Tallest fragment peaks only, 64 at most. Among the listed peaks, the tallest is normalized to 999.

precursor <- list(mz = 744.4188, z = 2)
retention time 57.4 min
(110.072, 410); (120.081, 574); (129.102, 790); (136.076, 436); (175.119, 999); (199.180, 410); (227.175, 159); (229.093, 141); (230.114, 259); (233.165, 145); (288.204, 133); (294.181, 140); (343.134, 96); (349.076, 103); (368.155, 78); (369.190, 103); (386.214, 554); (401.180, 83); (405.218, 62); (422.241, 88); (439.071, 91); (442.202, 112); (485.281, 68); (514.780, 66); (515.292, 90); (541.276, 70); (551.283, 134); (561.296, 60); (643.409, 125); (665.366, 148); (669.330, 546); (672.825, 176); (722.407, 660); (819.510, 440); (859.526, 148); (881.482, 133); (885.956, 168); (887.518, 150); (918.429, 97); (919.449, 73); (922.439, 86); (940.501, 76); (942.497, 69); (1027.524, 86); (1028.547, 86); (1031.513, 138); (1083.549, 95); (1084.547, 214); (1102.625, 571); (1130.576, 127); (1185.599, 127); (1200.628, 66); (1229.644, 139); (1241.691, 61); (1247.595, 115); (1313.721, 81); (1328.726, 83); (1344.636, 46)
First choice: TQRPADVIFATIR
How sure: secure, 99%
Mods: none; Formula: C66H110N20O19; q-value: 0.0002; Source protein: DNA replication licensing factor MCM7 (Mcm7, Q61881); Organism: Mus musculus; Neutral mass: 1486.823 Da; Order not fixed by the main ion series: T1-Q2, P4-D6, V7-I8, A10-T11
Interpreted peaks:
- Imm-F, 120.081
- y1, 175.119
- b2, 230.114
- y2, 288.204
- b3-NH3, 369.190
- b3, 386.214
- b9 2+, 514.780
- b6, 669.330
- y7, 819.510
- b8, 881.482
- b9, 1028.547
- y10, 1102.625
- b11, 1200.628
- y11-NH3, 1241.691
- b12, 1313.721

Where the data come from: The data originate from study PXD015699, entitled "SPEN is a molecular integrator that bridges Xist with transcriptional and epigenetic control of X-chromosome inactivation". Sample origin: Mus musculus. Conditions of this sample: material: nuclear extract; extract: GFP-trap immunoprecipitate. Proteolytic enzyme: trypsin. Setup: Q Exactive HF-X, HCD.